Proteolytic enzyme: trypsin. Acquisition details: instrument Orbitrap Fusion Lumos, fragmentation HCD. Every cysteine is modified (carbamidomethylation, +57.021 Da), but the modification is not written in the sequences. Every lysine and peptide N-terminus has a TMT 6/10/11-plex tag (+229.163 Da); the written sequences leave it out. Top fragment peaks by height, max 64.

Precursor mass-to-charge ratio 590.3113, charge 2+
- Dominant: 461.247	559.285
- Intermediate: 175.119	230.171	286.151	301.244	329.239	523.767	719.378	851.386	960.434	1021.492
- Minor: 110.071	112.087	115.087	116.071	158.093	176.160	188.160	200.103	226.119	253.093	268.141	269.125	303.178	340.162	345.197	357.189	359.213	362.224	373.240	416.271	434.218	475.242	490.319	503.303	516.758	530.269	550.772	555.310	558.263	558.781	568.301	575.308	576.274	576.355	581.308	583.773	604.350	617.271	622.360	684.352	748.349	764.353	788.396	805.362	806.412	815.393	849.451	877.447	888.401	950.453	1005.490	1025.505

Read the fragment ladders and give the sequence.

The precursor m/z of 590.3113 at charge 2+ translates to a neutral mass of 1178.608 Da.

y series, reading in from the C-terminus, initial value water plus a proton (19.018):
y1 175.119: +156.101 = R
y2 303.178: +128.059 = Q
y4 461.247: +158.069 = possibly A + S, or G + T
y5 576.274: +115.027 = a mass that would fit D
y7 764.353: +188.079 = possibly G + M, or S + T
y8 851.386: +87.033 = S
From the end of the y ladder to the whole peptide (MH+): 328.23 = V with the terminal +229.16

b series, reading in from the N-terminus, initial value a proton (1.007):
b1 329.239: +328.232 = V with the terminal +229.16
b2 416.271: +87.032 = S
b3 503.303: +87.032 = S
b4 604.350: +101.047 = T
b5 719.378: +115.028 = a mass that would fit D
b6 806.412: +87.034 = S
b7 877.447: +71.035 = A
The whole peptide (MH+ - H2O) lies 284.16 above the last b ion, matching possibly Q + R

Sequence with mass gaps: VSST[115.028]SAQR.

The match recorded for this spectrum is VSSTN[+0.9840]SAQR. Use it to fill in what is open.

115.028: N[+0.9840], 115.027 by calculation
Calculated mass 1178.609 Da; observed 1178.608 Da.

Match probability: 99%
Interpreted peaks: 175.119 (y1+), 303.178 (y2+), 461.247 (y4+), 576.274 (y5+), 764.353 (y7+), 851.386 (y8+), 329.239 (b1+), 416.271 (b2+), 503.303 (b3+), 604.350 (b4+), 719.378 (b5+), 806.412 (b6+), 877.447 (b7+), 158.093 (y1-NH3+), 286.151 (y2-NH3+), 357.189 (y3-NH3+), 558.263 (y5-H2O+), 788.396 (b6-H2O+), 301.244 (a1+), 576.355 (a4+), 849.451 (a7+), 581.308 (parent-H2O++), 112.087 (imm(R-NH3)), 230.171 (whole tag)